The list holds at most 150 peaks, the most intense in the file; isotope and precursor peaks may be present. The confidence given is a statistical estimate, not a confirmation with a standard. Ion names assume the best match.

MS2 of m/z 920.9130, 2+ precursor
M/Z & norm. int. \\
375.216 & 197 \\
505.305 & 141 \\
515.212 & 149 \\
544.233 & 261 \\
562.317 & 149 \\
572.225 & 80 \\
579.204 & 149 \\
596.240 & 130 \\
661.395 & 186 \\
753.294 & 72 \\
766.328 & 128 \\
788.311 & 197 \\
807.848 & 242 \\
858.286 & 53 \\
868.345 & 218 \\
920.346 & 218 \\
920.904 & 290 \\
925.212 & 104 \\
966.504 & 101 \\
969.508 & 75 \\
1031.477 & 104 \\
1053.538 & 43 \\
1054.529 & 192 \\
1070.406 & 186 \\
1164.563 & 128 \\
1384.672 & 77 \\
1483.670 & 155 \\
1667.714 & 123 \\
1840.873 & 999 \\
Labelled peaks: 505.305 = y5, 562.317 = y6, 661.395 = y7, 966.504 = y10, 1053.538 = y11, 788.311 = b7, 1164.563 = y12-H2O
Likeliest peptide: LNDNDSESSSMVGGTVTK
Posterior probability: 90%
Modifications: none | Molecular formula: C72H121N21O33S | Share of listed intensity explained: 18% | Backbone bonds with an ion: 5 of 17 | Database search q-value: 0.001 | Protein: Lamin A (LOC116036134, A0A8C9YNR2) | Location: 454-471 | Neutral mass: 1839.811 Da | Residues whose order the peaks leave open: L1-E7, S9-M11, G14-K18

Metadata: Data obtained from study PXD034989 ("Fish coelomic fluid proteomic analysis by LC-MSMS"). enzyme=trypsin. Recorded on timsTOF Pro.